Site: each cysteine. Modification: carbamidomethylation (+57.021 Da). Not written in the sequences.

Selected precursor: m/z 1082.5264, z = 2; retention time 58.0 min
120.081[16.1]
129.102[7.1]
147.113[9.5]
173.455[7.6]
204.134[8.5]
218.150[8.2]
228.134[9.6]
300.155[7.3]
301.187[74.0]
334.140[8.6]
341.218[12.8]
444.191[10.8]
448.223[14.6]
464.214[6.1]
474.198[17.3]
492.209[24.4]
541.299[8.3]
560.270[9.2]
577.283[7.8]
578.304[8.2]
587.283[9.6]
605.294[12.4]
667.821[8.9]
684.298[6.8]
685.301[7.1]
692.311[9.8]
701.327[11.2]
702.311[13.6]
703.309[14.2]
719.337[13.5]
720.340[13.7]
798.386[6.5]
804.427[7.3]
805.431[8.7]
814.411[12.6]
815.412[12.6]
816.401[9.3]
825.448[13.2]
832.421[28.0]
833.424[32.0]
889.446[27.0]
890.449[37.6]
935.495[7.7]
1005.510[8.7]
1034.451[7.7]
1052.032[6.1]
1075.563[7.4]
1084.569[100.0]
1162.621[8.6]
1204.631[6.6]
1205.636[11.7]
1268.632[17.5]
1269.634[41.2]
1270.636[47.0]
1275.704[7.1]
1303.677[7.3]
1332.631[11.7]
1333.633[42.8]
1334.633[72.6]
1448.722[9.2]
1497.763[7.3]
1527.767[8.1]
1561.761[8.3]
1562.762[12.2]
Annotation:
* 147.113 = y_1 +K
* 204.134 = y_2 +G
* 301.187 = y_3 +P
* 448.223 = y_4 +M[Oxidation]
* 889.446 = y_9
* 1332.631 = y_13
* 492.209 = b_5
* 605.294 = b_6 +I
* 719.337 = b_7 +N
* 832.421 = b_8 +L
* 129.102 = y_1-18
* 825.448 = y_9-64
* 1268.632 = y_13-64
* 474.198 = b_5-18
* 587.283 = b_6-18
* 701.327 = b_7-18
* 702.311 = b_7-17
* 814.411 = b_8-18
* 464.214 = a_5
* 804.427 = a_8
* 300.155 = int. GEI
* 334.140 = int. FGE
* 341.218 = int. INL
* 444.191 = int. PAM[Oxidation]Q
* 120.081 = immonium F
* 815.412 = b_8-18 isotope
What it could be:
1. TGFGEINLPAM[Oxidation]QPGSSIM[Oxidation]PGK 90%
Mods: oxidation on M11 and oxidation on M18
Formula: C93H150N24O31S2
Calculated monoisotopic mass: 2163.0340 Da
Cleavages seen: 9 of 20
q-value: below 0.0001
Measured neutral mass: 2163.038 Da
Residues whose order the peaks leave open: T1-E5, P9-Q12, P13-I17

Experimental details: Organisms in this study: Sulfurospirillum multivorans and Sulfurospirillum cavolei NBRC 109482. Sample conditions: material: cells; extract: crude extract, short SDS gel cleanup. The proteins were cleaved with trypsin. Note that the data were acquired on Orbitrap Fusion with HCD fragmentation.